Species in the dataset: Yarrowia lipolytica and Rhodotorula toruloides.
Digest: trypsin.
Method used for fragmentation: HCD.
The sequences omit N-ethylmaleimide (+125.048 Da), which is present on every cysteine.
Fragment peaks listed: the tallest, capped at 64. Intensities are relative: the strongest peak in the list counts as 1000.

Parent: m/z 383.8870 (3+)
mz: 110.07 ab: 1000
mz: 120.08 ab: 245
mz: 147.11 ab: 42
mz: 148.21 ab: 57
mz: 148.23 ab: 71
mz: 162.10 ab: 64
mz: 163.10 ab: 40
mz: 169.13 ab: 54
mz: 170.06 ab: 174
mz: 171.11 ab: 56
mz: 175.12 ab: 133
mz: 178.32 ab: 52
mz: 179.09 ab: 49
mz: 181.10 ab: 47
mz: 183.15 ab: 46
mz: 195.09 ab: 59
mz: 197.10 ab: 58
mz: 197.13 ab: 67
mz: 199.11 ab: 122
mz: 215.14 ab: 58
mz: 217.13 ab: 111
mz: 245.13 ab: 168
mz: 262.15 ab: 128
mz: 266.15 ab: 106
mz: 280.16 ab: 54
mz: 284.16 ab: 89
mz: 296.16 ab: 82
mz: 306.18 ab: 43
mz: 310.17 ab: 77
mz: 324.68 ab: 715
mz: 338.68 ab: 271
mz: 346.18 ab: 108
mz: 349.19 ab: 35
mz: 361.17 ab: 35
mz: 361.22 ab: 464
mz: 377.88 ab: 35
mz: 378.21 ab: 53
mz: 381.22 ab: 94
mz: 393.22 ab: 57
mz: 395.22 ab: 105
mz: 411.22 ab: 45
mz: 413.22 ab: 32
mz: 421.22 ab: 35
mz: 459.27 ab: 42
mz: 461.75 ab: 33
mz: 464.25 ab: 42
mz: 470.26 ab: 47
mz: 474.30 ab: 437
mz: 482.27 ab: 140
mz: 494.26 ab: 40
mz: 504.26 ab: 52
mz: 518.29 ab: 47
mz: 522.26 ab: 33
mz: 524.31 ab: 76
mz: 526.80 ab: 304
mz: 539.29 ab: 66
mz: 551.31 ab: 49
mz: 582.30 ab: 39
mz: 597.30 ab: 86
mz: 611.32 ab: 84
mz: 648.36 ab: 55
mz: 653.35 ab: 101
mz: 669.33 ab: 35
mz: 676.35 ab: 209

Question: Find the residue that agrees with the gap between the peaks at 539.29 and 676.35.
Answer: Taking the difference yields 137.06, in agreement with histidine (H), residue mass 137.06.

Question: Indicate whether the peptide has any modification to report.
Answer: No modification to report.

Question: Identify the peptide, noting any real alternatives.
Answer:
  PLRDGHLVSR [confident]

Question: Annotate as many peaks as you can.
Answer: 110.07 Imm-H; 361.22 y3; 474.30 y4; 526.80 y9^2; 338.68 b6^2; 676.35 b6; 245.13 y2-17; 482.27 b4; 175.12 y1; 262.15 y2; 395.22 b7^2; 539.29 b5; 195.09 internal GH; 648.36 a6; 378.21 precursor-17^3; 470.26 y8^2; 518.29 y9-17^2; 183.15 a2; 306.18 y5^2; 377.88 precursor-18^3; 522.26 b5-17; 461.75 y8-17^2

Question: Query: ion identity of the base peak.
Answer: m/z 110.07 is Imm-H: the immonium ion of histidine.

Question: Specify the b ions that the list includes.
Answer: b4, b5, b6 and b7.